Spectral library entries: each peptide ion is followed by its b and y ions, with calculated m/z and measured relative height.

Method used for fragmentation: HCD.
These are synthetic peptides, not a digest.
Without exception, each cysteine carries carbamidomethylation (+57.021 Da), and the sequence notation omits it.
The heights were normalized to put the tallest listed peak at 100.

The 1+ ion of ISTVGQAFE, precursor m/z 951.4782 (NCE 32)
148.060; 22% "y1"
201.123; 45% "b2"
295.129; 100% "y2"
302.171; 39% "b3"
366.166; 49% "y3"
586.320; 51% "b6"
657.357; 43% "b7"

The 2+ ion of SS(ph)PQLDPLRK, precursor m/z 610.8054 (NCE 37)
147.113; 3% "y1"
303.214; 3% "y2"
416.298; 1% "y3"
483.790; 9% "y8^2+"
513.351; 100% "y4"
628.378; 24% "y5"
741.462; 32% "y6"
869.520; 23% "y7"
966.573; 3% "y8"

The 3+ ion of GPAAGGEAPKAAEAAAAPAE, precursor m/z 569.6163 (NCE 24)
148.060; 36% "y1"
155.081; 2% "b2"
219.098; 9% "y2"
226.119; 5% "b3"
297.156; 7% "b4"
316.150; 100% "y3"
354.177; 2% "b5"
387.187; 8% "y4"
411.199; 1% "b6"
540.241; 3% "b7"
548.785; 1% "y12^2+"
554.275; 3% "b13^2+"
589.794; 8% "b14^2+"
611.278; 11% "b8"
625.312; 29% "b15^2+"
660.831; 60% "b16^2+"
696.349; 48% "b17^2+"
744.876; 5% "b18^2+"
780.394; 6% "b19^2+"
907.463; 2% "b11"
978.500; 1% "b12"
1096.563; 2% "y12"

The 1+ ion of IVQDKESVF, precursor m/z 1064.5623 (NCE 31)
213.160; 27% "b2"
341.218; 35% "b3"
456.245; 26% "b4"
584.340; 28% "b5"
609.324; 32% "y5"
713.383; 100% "b6"
800.415; 34% "b7"
899.483; 39% "b8"

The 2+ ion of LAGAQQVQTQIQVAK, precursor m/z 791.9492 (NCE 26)
147.113; 18% "y1"
185.128; 14% "b2"
218.150; 53% "y2"
242.150; 33% "b3"
313.187; 29% "b4"
317.218; 36% "y3"
441.246; 31% "b5"
445.277; 47% "y4"
458.267; 10% "y8^2+"
507.801; 1% "y9^2+"
558.361; 27% "y5"
569.304; 28% "b6"
571.830; 3% "y10^2+"
635.859; 18% "y11^2+"
668.373; 37% "b7"
671.378; 5% "y12^2+"
686.420; 22% "y6"
699.889; 15% "y13^2+"
735.407; 14% "y14^2+"
787.467; 57% "y7"
796.431; 13% "b8"
915.526; 100% "y8"
1014.594; 70% "y9"
1025.537; 9% "b10"
1138.621; 10% "b11"
1142.653; 54% "y10"
1266.680; 5% "b12"
1270.711; 23% "y11"
1341.749; 2% "y12"
1365.749; 6% "b13"
1398.770; 7% "y13"
1436.786; 2% "b14"

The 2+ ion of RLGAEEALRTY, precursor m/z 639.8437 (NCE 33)
182.081; 43% "y1"
270.192; 6% "b2"
283.129; 46% "y2"
328.672; 4% "b6^2+"
364.190; 5% "b7^2+"
439.230; 8% "y3"
498.783; 100% "b9^2+"
527.294; 46% "b5"
549.307; 31% "b10^2+"
552.314; 6% "y4"
623.351; 41% "y5"
656.336; 58% "b6"
727.373; 73% "b7"
752.394; 30% "y6"
840.457; 48% "b8"
881.436; 14% "y7"
952.473; 13% "y8"
1009.495; 54% "y9"
1122.579; 45% "y10"

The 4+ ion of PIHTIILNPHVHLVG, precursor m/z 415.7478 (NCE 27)
174.605; 3% "b3^2+"
175.108; 35% "y2"
211.144; 3% "b2"
225.129; 5% "b4^2+"
281.671; 5% "b5^2+"
338.213; 6% "b6^2+"
348.203; 16% "b3"
379.719; 7% "y7^2+"
394.755; 7% "b7^2+"
436.741; 6% "y8^2+"
449.251; 34% "b4"
451.777; 9% "b8^2+"
458.266; 85% "b12^3+"
493.283; 7% "y9^2+"
495.961; 7% "b13^3+"
521.644; 4% "y14^3+"
524.319; 4% "y5"
549.825; 15% "y10^2+"
562.335; 16% "b5"
568.832; 28% "b10^2+"
618.367; 35% "b11^2+"
661.378; 4% "y6"
675.419; 18% "b6"
686.896; 100% "b12^2+"
758.431; 12% "y7"
788.503; 9% "b7"
872.474; 6% "y8"
902.546; 7% "b8"
1235.726; 4% "b11"

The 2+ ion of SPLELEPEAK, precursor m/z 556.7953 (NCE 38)
147.113; 11% "y1"
185.092; 40% "b2"
218.150; 44% "y2"
298.176; 14% "b3"
347.193; 4% "y3"
427.219; 11% "b4"
444.245; 100% "y4"
513.279; 6% "y9^2+"
540.303; 2% "b5"
573.288; 7% "y5"
669.345; 3% "b6"
686.372; 14% "y6"
815.415; 19% "y7"
928.499; 14% "y8"

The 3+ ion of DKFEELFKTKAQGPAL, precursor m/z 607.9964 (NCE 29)
132.102; 37% "y1"
203.139; 10% "y2"
244.129; 30% "b2"
300.192; 17% "y3"
357.213; 17% "y4"
391.198; 10% "b3"
457.277; 10% "y9^2+"
485.272; 10% "y5"
530.811; 3% "y10^2+"
556.309; 3% "y6"
587.353; 10% "y11^2+"
633.840; 7% "b10^2+"
649.283; 13% "b5"
651.874; 10% "y12^2+"
669.359; 7% "b11^2+"
684.404; 10% "y7"
716.396; 23% "y13^2+"
733.388; 10% "b12^2+"
761.899; 10% "b13^2+"
762.367; 27% "b6"
785.452; 30% "y8"
789.930; 100% "y14^2+"
845.944; 17% "b15^2+"
909.435; 10% "b7"
913.547; 13% "y9"
1037.530; 3% "b8"
1060.615; 7% "y10"

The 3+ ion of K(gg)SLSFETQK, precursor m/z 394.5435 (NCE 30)
147.113; 57% "y1"
275.171; 24% "y2"
326.669; 15% "y5^2+"
330.177; 39% "b2"
370.185; 7% "y6^2+"
376.219; 86% "y3"
443.261; 79% "b3"
505.262; 90% "y4"
530.293; 32% "b4"
652.330; 65% "y5"
677.362; 9% "b5"
739.362; 100% "y6"
939.478; 8% "y8"

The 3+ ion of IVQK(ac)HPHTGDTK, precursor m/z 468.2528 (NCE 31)
147.113; 36% "y1"
213.160; 32% "b2"
248.160; 65% "y2"
378.188; 26% "y7^2+"
420.209; 13% "y4"
521.257; 24% "y5"
531.770; 35% "y9^2+"
595.799; 38% "y10^2+"
645.333; 66% "y11^2+"
658.315; 27% "y6"
755.368; 100% "y7"
892.427; 12% "y8"
1062.533; 11% "y9"

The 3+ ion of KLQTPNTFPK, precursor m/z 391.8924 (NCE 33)
147.113; 30% "y1"
185.626; 2% "b3^2+"
196.121; 8% "y3^2+"
242.186; 18% "b2"
244.166; 100% "y2"
352.192; 6% "y6^2+"
370.245; 17% "b3"
391.234; 20% "y3"
471.293; 21% "b4"
492.282; 10% "y4"
568.345; 3% "b5"
606.325; 13% "y5"
682.388; 4% "b6"
703.377; 7% "y6"